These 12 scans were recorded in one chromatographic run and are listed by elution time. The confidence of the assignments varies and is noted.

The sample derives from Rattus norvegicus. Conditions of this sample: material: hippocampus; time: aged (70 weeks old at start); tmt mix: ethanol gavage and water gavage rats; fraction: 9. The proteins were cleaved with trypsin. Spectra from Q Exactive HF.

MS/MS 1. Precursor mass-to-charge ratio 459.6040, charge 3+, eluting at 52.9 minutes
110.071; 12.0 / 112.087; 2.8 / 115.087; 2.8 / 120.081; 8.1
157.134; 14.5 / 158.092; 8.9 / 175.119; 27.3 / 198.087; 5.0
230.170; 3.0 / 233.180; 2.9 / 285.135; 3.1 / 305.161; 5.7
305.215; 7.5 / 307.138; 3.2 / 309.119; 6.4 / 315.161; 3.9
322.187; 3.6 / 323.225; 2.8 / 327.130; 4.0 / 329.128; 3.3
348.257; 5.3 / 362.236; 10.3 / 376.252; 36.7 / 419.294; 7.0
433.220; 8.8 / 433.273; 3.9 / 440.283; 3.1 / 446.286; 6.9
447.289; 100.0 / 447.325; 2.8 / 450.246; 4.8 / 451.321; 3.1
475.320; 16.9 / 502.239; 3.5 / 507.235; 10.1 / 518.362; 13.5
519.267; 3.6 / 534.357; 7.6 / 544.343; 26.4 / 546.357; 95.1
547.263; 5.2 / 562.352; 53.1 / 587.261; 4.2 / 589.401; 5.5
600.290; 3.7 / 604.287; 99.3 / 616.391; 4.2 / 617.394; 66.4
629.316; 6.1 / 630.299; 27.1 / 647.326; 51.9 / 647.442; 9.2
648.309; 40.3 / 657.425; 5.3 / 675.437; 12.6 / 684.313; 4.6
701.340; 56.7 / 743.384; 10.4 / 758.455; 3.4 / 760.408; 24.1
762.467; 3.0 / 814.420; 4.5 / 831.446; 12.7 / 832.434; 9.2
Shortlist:
* [+304.2071]-AAVAIQS[-18.0106]QFR - 0.90
Theoretical neutral mass: 1375.7897 Da
Bonds covered: 9 of 9
Protein: Calmodulin regulator protein PCP4 (Pcp4, P63055)
Position in protein: 42-51
Peak annotations:
  175.119 y(1) +R
  322.187 y(2) +F
  450.246 y(3) +Q
  519.267 y(4) +S[-18.0106]
  647.326 y(5) +Q
  760.408 y(6) +I
  831.446 y(7) +A
  376.252 b(1) +[+304.2071]-A
  447.289 b(2) +A
  546.357 b(3) +V
  617.394 b(4) +A
  158.092 y(1)-17
  305.161 y(2)-17
  433.220 y(3)-17
  502.239 y(4)-17
  629.316 y(5)-18
  630.299 y(5)-17
  315.161 y(5)-18^2+
  743.384 y(6)-17
  814.420 y(7)-17
  348.257 a(1)
  419.294 a(2)
  518.362 a(3)
  589.401 a(4)
  198.087 int(QS[-18.0106])
  112.087 immonium R-17
  120.081 immonium F
  305.215 whole tag

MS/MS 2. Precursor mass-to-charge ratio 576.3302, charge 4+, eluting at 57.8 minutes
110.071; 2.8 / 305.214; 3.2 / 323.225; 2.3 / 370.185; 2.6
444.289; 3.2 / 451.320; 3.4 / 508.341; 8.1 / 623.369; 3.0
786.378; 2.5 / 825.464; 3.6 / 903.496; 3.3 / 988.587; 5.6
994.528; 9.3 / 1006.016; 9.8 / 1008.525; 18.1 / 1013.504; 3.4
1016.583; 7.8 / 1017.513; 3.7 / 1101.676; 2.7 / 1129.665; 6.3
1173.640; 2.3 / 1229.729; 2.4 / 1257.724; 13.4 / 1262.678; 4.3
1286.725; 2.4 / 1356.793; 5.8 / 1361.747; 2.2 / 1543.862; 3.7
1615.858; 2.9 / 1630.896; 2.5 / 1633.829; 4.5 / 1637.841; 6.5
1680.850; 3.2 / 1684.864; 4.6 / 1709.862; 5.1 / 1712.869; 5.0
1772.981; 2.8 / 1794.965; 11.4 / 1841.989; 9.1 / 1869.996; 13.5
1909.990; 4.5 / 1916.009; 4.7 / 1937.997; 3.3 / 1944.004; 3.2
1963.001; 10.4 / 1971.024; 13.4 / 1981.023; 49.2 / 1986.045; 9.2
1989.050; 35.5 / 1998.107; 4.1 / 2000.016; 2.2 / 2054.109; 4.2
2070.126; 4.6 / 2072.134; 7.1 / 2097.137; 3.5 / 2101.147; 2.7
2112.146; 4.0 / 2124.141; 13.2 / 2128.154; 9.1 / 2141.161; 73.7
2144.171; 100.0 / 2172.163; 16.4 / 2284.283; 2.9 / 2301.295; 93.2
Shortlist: no confident match

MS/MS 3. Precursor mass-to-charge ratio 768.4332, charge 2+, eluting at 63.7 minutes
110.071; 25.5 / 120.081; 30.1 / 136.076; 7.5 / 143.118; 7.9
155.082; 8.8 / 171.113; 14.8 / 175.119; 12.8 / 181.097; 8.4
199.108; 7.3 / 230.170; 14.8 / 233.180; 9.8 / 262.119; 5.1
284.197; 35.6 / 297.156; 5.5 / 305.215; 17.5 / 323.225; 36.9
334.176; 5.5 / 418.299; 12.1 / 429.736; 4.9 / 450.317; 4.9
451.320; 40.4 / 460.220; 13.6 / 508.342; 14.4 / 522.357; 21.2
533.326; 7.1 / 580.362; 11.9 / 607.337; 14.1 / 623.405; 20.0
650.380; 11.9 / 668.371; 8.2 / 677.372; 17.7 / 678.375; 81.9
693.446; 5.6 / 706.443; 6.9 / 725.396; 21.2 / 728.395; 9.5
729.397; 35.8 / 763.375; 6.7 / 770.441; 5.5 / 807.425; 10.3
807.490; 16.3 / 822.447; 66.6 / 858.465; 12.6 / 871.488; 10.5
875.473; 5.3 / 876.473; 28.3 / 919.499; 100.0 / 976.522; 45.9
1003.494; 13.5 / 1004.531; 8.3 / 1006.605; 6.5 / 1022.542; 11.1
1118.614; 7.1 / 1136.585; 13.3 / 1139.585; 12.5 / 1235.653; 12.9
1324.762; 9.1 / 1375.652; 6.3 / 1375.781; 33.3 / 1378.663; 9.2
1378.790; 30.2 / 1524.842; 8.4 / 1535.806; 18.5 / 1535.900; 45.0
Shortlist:
* GILLYGPPGC[+57.0215]GK[+304.2071] - 0.99
Theoretical neutral mass: 1534.8502 Da
Bonds covered: 10 of 11
Protein: Vesicle-fusing ATPase (Nsf, Q9QUL6)
Position in protein: 255-266
Peak annotations:
  451.320 y(1) +K[+304.2071]
  508.342 y(2) +G
  668.371 y(3) +C[+57.0215]
  725.396 y(4) +G
  822.447 y(5) +P
  919.499 y(6) +P
  976.522 y(7) +G
  1139.585 y(8) +Y
  171.113 b(2) +GI
  284.197 b(3) +L
  1235.653 y(9)-17
  143.118 a(2)
  334.176 int(LYG)
  136.076 immonium Y
  305.215 whole tag

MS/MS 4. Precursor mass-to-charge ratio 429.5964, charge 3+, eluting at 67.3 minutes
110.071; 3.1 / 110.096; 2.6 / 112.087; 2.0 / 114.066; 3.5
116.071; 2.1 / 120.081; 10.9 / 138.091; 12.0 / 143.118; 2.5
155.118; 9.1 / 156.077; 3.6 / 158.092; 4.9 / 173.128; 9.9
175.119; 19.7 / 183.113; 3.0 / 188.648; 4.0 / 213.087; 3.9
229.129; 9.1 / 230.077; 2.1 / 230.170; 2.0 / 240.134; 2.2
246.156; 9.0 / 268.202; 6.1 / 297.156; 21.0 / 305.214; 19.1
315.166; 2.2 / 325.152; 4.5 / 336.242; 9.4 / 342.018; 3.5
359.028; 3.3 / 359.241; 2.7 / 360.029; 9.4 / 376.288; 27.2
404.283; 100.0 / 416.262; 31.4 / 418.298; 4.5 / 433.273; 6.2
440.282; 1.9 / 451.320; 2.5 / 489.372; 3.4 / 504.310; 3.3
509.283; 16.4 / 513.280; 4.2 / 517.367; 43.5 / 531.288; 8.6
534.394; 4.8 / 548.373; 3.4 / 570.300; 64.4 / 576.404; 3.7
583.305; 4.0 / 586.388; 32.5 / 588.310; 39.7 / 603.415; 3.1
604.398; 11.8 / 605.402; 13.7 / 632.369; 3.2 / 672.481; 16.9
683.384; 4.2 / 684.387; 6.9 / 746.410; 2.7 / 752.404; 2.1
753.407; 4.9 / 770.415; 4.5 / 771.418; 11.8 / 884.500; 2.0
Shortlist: unknown

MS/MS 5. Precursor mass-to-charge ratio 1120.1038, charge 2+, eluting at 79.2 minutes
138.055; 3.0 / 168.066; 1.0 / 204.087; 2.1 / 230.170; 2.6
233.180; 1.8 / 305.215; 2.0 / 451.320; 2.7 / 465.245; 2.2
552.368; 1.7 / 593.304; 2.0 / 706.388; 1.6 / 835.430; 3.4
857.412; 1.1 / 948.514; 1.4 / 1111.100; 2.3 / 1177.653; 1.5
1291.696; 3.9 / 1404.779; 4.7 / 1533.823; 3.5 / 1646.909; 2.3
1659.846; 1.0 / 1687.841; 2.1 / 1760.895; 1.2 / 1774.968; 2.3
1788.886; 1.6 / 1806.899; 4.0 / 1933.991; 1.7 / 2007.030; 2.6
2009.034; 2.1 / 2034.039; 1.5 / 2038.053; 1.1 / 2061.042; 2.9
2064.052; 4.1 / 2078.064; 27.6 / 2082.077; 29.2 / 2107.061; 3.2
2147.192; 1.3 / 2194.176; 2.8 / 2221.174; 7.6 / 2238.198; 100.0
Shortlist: no reliable match

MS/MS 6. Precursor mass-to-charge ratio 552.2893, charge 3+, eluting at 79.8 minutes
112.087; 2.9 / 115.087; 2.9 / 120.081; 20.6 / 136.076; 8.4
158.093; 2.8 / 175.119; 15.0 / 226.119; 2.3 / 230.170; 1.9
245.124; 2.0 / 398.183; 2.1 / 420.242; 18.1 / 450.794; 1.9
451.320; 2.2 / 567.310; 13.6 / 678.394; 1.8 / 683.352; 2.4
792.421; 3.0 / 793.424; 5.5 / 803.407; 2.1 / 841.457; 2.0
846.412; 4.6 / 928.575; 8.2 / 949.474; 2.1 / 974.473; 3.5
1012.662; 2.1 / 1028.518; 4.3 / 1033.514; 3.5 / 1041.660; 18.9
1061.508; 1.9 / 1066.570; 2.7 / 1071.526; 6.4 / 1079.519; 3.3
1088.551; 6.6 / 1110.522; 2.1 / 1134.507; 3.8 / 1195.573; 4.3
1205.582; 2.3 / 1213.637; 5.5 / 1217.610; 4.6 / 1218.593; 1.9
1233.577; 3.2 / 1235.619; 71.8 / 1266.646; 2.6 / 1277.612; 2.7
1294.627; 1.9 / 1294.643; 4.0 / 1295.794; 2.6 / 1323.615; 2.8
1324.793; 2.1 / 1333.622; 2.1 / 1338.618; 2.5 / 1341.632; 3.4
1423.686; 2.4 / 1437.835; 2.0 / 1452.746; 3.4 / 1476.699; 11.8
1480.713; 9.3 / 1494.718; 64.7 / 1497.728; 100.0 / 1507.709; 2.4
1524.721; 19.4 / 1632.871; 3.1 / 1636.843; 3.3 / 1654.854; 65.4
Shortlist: no reliable match

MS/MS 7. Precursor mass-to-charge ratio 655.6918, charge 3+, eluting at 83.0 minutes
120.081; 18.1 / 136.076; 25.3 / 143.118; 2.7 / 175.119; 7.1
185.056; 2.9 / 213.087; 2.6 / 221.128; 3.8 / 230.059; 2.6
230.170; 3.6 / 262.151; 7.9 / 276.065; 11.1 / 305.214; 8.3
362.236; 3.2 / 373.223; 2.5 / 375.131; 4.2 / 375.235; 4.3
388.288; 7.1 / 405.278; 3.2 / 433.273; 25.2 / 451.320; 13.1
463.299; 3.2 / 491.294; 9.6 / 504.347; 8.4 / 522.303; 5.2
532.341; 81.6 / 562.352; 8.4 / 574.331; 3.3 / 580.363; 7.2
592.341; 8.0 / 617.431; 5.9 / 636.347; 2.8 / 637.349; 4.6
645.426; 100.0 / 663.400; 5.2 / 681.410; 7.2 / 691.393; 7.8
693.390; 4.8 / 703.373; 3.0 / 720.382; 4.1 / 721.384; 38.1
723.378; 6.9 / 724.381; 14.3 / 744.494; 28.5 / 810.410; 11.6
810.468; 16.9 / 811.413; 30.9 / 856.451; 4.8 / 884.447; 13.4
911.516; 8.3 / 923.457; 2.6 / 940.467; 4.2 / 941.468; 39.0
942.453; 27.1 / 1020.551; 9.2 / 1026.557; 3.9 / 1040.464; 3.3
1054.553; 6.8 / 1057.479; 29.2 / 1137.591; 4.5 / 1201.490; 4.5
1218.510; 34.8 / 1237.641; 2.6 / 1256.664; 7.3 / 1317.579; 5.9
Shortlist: unassigned

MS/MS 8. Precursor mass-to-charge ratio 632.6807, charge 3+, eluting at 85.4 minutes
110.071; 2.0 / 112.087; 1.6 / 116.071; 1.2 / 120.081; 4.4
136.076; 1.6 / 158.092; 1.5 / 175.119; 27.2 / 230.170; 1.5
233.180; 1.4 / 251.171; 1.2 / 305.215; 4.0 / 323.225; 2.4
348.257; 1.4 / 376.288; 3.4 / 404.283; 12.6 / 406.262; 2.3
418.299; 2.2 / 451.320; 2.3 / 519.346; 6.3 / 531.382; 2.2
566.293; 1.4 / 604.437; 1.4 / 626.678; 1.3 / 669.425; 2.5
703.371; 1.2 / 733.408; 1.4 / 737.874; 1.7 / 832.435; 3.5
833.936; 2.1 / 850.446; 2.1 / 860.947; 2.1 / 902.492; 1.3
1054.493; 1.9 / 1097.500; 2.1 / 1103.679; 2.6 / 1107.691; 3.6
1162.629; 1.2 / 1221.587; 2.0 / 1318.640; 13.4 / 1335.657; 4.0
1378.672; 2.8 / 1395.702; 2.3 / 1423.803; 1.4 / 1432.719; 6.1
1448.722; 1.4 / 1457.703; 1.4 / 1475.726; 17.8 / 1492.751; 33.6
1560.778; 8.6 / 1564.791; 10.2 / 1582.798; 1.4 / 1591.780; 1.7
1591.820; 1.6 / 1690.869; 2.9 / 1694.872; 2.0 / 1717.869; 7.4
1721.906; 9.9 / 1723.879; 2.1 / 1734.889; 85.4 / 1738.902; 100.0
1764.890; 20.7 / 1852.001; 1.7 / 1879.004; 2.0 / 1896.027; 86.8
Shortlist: unidentified

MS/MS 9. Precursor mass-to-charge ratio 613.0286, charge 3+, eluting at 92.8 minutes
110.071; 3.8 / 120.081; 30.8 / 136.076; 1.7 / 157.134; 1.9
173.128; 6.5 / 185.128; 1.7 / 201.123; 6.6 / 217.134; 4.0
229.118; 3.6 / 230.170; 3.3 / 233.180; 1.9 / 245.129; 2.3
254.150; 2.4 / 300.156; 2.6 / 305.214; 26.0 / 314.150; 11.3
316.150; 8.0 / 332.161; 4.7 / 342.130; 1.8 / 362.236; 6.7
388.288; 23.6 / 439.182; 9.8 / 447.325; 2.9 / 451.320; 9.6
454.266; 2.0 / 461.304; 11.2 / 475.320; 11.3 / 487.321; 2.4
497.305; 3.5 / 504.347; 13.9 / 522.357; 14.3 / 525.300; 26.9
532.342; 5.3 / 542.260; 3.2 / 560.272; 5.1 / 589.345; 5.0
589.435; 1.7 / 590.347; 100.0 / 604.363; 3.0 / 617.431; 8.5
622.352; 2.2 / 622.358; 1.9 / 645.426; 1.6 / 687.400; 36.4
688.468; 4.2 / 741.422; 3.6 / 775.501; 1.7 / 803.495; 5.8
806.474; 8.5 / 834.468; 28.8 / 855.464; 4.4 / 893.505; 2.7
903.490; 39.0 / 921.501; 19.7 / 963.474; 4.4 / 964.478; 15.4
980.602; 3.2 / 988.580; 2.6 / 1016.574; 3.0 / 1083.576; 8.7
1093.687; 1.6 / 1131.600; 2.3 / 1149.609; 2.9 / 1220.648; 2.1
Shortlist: no peptide assigned

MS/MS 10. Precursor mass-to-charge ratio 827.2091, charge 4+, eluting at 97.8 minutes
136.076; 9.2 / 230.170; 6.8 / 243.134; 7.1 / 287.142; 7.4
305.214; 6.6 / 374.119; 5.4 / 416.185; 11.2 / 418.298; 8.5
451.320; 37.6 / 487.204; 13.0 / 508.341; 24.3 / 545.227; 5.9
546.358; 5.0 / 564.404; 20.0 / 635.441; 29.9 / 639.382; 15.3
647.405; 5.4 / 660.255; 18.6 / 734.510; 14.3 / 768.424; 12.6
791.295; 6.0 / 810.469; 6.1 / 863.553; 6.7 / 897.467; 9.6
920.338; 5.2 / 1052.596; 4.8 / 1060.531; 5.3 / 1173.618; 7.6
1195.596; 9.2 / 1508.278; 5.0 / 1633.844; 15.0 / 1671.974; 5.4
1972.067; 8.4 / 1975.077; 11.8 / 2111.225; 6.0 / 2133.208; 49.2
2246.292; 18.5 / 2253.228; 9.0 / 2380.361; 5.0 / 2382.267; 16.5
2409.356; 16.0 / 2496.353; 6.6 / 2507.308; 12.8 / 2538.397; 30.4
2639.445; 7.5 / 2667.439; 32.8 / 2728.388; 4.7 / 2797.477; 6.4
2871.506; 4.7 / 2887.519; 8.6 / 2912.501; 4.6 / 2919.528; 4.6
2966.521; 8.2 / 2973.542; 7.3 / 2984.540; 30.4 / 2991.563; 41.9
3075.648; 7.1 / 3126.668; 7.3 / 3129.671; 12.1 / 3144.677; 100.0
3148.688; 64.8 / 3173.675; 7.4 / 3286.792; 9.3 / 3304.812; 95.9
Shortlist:
* [+304.2071]-IQTYLESTK[+304.2071]PIIDLYEEMGK[+304.2071], carrying a sodium ion in place of a proton (+21.982 Da) at an undetermined site - 0.90
Protein: UMP-CMP kinase (Cmpk1, Q4KM73)
Position in protein: 152-171
Peak annotations:
  451.320 y(1) +K[+304.2071]
  508.341 y(2) +G
  639.382 y(3) +M
  768.424 y(4) +E
  897.467 y(5) +E
  1060.531 y(6) +Y
  1173.618 y(7) +L
  1633.844 y(11)
  2496.353 y(16)
  418.298 b(1) +[+304.2071]-I
  546.358 b(2) +Q
  647.405 b(3) +T
  810.469 b(4) +Y
  1052.596 b(6) +LE
  2133.208 b(13)
  2246.292 b(14) +L
  2409.356 b(15) +Y
  2538.397 b(16) +E
  2667.439 b(17) +E
  2871.506 y(19)-17
  2639.445 a(17)
  136.076 immonium Y
  305.214 whole tag

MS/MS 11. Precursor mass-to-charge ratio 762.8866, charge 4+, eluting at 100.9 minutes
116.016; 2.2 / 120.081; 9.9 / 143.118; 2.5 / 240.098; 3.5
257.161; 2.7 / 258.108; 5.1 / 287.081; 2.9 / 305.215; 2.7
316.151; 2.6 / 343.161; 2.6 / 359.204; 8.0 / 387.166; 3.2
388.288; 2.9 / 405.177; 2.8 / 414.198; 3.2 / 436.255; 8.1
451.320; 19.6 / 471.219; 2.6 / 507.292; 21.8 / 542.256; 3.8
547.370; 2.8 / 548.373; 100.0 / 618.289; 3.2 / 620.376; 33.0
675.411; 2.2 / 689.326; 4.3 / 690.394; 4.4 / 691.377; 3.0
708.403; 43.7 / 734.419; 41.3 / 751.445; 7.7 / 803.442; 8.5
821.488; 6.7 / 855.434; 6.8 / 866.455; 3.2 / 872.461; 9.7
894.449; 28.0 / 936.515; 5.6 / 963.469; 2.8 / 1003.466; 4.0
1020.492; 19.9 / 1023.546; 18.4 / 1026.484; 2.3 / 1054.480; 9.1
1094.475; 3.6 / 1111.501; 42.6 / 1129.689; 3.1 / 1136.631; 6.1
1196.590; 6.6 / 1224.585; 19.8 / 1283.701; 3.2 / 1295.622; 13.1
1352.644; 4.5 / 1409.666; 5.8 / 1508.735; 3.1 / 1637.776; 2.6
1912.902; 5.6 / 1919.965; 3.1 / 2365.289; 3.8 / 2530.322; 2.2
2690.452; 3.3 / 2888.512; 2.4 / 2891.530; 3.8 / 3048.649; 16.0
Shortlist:
* [+304.2071]-MALNC[+57.0215]C[+57.0215]GIAGGVEQFISDIC[+57.0215]PK[+304.2071] - 0.99
Theoretical neutral mass: 3047.5198 Da
Bonds covered: 21 of 21
Peak annotations:
  451.320 y(1) +K[+304.2071]
  548.373 y(2) +P
  708.403 y(3) +C[+57.0215]
  821.488 y(4) +I
  936.515 y(5) +D
  1023.546 y(6) +S
  1136.631 y(7) +I
  1283.701 y(8) +F
  436.255 b(1) +[+304.2071]-M
  507.292 b(2) +A
  620.376 b(3) +L
  734.419 b(4) +N
  894.449 b(5) +C[+57.0215]
  1054.480 b(6) +C[+57.0215]
  1111.501 b(7) +G
  1224.585 b(8) +I
  1295.622 b(9) +A
  1352.644 b(10) +G
  1409.666 b(11) +G
  1508.735 b(12) +V
  1637.776 b(13) +E
  1912.902 b(15) +QF
  690.394 y(3)-18
  691.377 y(3)-17
  1094.475 b(7)-17
  866.455 a(5)
  1026.484 a(6)
  1196.590 a(8)
  240.098 int(EQ-18)
  258.108 int(EQ)
  316.151 int(ISD)
  343.161 int(GGVE)
  387.166 int(EQF-18)
  405.177 int(EQF)
  414.198 int(GVEQ)
  120.081 immonium F
  305.215 whole tag

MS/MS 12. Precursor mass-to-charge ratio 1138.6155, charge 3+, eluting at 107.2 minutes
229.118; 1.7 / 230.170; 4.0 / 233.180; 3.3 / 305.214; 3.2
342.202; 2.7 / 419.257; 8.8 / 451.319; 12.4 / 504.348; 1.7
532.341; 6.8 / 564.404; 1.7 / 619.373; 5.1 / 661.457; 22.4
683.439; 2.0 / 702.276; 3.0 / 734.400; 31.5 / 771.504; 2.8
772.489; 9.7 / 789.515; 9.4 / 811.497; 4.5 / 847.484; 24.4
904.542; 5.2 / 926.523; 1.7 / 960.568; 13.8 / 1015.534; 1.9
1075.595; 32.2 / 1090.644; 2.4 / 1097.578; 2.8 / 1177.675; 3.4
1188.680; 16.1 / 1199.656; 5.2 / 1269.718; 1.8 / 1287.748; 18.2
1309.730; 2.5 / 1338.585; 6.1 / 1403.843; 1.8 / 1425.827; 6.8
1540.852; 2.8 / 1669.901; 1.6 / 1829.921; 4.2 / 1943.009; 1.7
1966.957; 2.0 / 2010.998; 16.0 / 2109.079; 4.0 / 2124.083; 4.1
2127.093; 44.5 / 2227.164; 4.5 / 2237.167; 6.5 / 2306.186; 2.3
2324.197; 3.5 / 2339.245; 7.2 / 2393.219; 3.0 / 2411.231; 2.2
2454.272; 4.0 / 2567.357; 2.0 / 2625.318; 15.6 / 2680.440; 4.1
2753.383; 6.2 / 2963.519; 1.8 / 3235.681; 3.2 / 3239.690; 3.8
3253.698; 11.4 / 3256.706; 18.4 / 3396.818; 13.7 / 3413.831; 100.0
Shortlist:
* [+304.2071]-NLSDLIDLVPSLC[+57.0215]EDLLSSVDQPLK[+304.2071], carrying a sodium ion in place of a proton (+21.982 Da) at an undetermined site - 0.90
Protein: F-actin-capping protein subunit beta (Capzb, Q5XI32)
Position in protein: 24-48
Peak annotations:
  451.319 y(1) +K[+304.2071]
  564.404 y(2) +L
  661.457 y(3) +P
  789.515 y(4) +Q
  904.542 y(5) +D
  1090.644 y(7) +SV
  1177.675 y(8) +S
  1403.843 y(10) +LL
  1540.852 y(11) +D[+21.9819]
  1669.901 y(12) +E
  1829.921 y(13) +C[+57.0215]
  1943.009 y(14) +L
  1015.534 y(15)^2+ +S
  2127.093 y(16) +P
  2339.245 y(18) +LV
  2454.272 y(19) +D
  2567.357 y(20) +I
  2680.440 y(21) +L
  419.257 b(1) +[+304.2071]-N
  532.341 b(2) +L
  619.373 b(3) +S
  734.400 b(4) +D
  847.484 b(5) +L
  960.568 b(6) +I
  1075.595 b(7) +D
  1188.680 b(8) +L
  1287.748 b(9) +V
  2010.998 b(15)
  2124.083 b(16) +L
  2237.167 b(17) +L
  2324.197 b(18) +S
  2411.231 b(19) +S
  2625.318 b(21) +VD
  2753.383 b(22) +Q
  2963.519 b(24) +PL
  771.504 y(4)-18
  772.489 y(4)-17
  2109.079 y(16)-18
  2306.186 b(18)-18
  2393.219 b(19)-18
  504.348 a(2)
  3413.831 prec
  229.118 int(DL)
  342.202 int(DLI)
  305.214 whole tag